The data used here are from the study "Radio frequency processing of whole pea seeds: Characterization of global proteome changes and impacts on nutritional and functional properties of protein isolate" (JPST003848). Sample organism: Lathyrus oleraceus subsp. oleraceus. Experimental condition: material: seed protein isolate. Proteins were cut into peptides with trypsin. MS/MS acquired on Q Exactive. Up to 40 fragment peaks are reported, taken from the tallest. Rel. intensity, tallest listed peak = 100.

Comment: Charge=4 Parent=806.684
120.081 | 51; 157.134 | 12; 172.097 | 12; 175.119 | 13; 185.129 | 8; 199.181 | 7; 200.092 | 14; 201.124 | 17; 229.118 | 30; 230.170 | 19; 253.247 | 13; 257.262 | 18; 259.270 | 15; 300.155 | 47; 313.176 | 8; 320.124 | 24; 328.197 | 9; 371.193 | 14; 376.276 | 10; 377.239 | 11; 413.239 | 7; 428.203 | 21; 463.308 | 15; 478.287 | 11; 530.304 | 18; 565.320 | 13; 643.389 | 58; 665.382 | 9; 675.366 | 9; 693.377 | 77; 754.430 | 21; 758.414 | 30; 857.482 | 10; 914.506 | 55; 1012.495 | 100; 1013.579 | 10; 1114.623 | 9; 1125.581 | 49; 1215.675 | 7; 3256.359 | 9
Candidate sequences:
#1 (tmt)-FTSQFGDLIADLAIDATTTVGVDIGQGLR 99%
Calculated mass: 3222.6975 Da
Share of listed intensity explained: 82%
Bonds covered: 15 of 28
Protein: T-complex protein 1 subunit gamma (KIW84_013250, A0A9D5BJK4)
Location: 244-272
Observed mass: 3222.707 Da
Identified fragments: 120.081 is imm(F), 157.134 is internal IA-28, 175.119 is y1, 185.129 is internal IA, 201.124 is internal TV, 229.118 is internal DL, 230.170 is whole tag, 300.155 is internal IAD, 320.124 is internal FGD, 328.197 is y3-17, 371.193 is internal ADLA, 377.239 is b1, 413.239 is internal DLIA, 478.287 is b2, 530.304 is y5, 565.320 is b3, 643.389 is y6, 665.382 is a4, 675.366 is b4-18, 693.377 is b4, 758.414 is y7, 857.482 is y8, 914.506 is y9, 1012.495 is b7, 1013.579 is y10, 1114.623 is y11, 1125.581 is b8, 1215.675 is y12